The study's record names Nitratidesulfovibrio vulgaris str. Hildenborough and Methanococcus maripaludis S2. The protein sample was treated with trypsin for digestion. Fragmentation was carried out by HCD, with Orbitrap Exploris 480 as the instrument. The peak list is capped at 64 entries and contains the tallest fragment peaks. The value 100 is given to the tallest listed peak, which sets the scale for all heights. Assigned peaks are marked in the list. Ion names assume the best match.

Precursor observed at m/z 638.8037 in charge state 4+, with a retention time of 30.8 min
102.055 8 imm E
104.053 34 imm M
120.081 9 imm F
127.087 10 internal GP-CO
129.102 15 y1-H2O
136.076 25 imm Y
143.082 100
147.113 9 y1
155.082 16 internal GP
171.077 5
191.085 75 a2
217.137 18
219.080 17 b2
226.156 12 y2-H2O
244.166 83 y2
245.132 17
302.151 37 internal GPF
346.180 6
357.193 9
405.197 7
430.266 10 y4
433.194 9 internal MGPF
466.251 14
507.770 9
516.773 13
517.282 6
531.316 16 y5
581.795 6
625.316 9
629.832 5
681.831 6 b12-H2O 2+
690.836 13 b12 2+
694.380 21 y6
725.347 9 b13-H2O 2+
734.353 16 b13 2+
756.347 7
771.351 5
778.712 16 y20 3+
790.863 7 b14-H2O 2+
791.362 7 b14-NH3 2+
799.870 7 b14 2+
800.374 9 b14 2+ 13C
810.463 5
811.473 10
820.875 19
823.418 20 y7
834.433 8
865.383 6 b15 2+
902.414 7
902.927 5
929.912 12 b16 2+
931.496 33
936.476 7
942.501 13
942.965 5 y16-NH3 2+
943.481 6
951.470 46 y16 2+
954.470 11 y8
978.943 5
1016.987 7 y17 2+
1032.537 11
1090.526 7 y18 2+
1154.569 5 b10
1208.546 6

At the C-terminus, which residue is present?
Lysine, symbol K.

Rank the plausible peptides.
* SMGPFMPHRLPESMMEYTSVPK (near certain)

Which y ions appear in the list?
y1, y2, y4, y5, y6, y7, y8, y16, y17, y18 and y20.